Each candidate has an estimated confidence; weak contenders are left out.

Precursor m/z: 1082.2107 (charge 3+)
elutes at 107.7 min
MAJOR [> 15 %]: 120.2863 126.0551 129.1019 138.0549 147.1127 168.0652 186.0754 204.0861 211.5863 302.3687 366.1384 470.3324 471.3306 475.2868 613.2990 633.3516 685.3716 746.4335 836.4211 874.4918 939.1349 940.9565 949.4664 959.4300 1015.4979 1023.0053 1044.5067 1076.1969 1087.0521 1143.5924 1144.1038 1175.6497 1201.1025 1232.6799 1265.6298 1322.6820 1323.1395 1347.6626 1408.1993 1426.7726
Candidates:
1. LSTEGNLEDLKFPENMGHGSTIQLSANTLK (0.99)
Elemental formula: C139H226N38O49S
Theoretical neutral mass: 3243.6082 Da
Precursor error: +0.7 ppm
Matched intensity: 54%
Backbone bonds with an ion: 18 of 29
Source protein: Adhesion G protein-coupled receptor L3 (Adgrl3, Q80TS3)
Position in protein: 772-801
Species: Mus musculus
Observed mass: 3243.610 Da
Fragment ions: y1+ (147.1127) | y4+ (475.2868) | y6+ (633.3516) | y7+ (746.4335) | y8+ (874.4918) | y11+ (1175.6497) | y12+ (1232.6799) | y13++ (685.3716) | y14+ (1426.7726) | y16++ (836.4211) | y18++ (949.4664) | y19++ (1023.0053) | y20++ (1087.0521) | y21++ (1143.5924) | y22++ (1201.1025) | y23++ (1265.6298) | y28+++ (1015.4979) | y29+++ (1044.5067) | b9+ (959.4300) | b12+ (1347.6626) | y1-H2O+ (129.1019) | y18-NH3++ (940.9565) | precursor-H2O+++ (1076.1969) | y21++ isotope (1144.1038)

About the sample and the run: The study's record names Mus musculus and Rattus norvegicus. Experimental condition: material: brain membrane fraction; treatment: none (input membranes); method: Q Exactive HF-X, HCD top25. Protease for the digest: trypsin. Method used for fragmentation: HCD.